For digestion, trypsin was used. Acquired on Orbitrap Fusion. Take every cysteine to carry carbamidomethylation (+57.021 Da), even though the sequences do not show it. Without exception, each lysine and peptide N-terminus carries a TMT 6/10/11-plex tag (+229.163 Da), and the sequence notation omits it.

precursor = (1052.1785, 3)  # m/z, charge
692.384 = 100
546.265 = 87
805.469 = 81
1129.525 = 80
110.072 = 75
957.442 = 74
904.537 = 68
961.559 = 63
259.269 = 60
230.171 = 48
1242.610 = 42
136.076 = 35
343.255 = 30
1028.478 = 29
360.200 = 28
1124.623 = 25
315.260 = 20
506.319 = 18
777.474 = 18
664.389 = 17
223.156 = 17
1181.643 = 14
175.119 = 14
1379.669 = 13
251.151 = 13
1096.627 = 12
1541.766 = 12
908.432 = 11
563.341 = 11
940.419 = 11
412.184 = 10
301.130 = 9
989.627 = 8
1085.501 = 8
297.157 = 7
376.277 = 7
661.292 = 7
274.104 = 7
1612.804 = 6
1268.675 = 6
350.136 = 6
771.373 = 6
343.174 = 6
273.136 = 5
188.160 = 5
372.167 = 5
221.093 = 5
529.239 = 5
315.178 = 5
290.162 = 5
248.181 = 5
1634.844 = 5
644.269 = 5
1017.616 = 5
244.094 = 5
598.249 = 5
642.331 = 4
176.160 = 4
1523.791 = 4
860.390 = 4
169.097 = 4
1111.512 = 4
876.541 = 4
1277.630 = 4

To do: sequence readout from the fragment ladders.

Given a precursor m/z of 1052.1785 and a charge of 3+, the neutral mass equals 3153.514 Da.

y series, read from the C-terminus, beginning at water plus a proton (19.018):
y1 175.119: +156.101 = R
y(n) 360.200: +185.081 = tentatively A + N, or G + Q, order unknown
y(n) 546.265: +186.065 = tentatively W, or A + D, or E + G, order unknown
y(n) 661.292: +115.027 = D
y(n) 860.390: +199.098 = tentatively A + Q, order unknown
y(n) 957.442: +97.052 = P
y(n) 1028.478: +71.036 = A
y(n) 1129.525: +101.047 = T
y(n) 1242.610: +113.085 = L/I
y(n) 1379.669: +137.059 = H
Interval from the last y ion to the full peptide (MH+): 1774.85 = a gap (residues unknown)

b ions read from the N-terminal end; the starting point is a proton (1.007):
b1 343.255: +342.248 = L/I with the terminal +229.16
b2 506.319: +163.064 = Y
b3 563.341: +57.022 = G
b4 692.384: +129.043 = E
b5 805.469: +113.085 = L/I
b6 904.537: +99.068 = V
b7 961.559: +57.022 = G
b8 1124.623: +163.064 = Y
b9 1181.643: +57.020 = G
b10 1268.675: +87.032 = S
b(n) 1541.766: +273.091 = a gap (residues unknown)
b(n) 1612.804: +71.038 = A

Given the precursor mass, the b ion at 1612.804 and the y ion at 1379.669 break bonds that are 163.06 apart: Y

That gives LYGELVGYGS<gap 273.091>AYHLTAP<gap 199.098>D<gap 186.065><gap 185.081>R; these steps do not settle the rest. I and L are not distinguished.

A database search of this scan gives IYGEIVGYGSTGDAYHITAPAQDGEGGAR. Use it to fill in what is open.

273.091: TGD, 273.096 by calculation
199.098: AQ, 199.096 by calculation
186.065: GE, 186.064 by calculation
185.081: GGA, 185.080 by calculation
Total: 3153.521 Da calculated, 3153.514 Da from the precursor.

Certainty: very high
Assigned peaks: immonium H = 110.07, immonium Y = 136.08, internal-AP = 169.10, y1+ = 175.12, internal-YG = 221.09, internal-HI-CO = 223.16, tag ion = 230.17, internal-QD = 244.09, internal-HI = 251.15, internal-YH-CO = 273.14, internal-TGD = 274.10, internal-PAQ = 297.16, internal-YH = 301.13, a1+ = 315.26, y4-NH3+ = 343.17, b1+ = 343.26, internal-YGE = 350.14, y4+ = 360.20, internal-AYH = 372.17, internal-PAQD = 412.18, b2+ = 506.32, y6-NH3+ = 529.24, y6+ = 546.27, b3+ = 563.34, internal-PAQDGE = 598.25, y7-NH3+ = 644.27, y7+ = 661.29, a4+ = 664.39, b4+ = 692.38, a5+ = 777.47, b5+ = 805.47, y9+ = 860.39, a6+ = 876.54, b6+ = 904.54, y10-NH3+ = 940.42, y10+ = 957.44, b7+ = 961.56, y11+ = 1028.48, a8+ = 1096.63, y12-H2O+ = 1111.51, b8+ = 1124.62, y12+ = 1129.53, b9+ = 1181.64, y13+ = 1242.61, b10+ = 1268.68, y14+ = 1379.67, b13+ = 1541.77, b14+ = 1612.80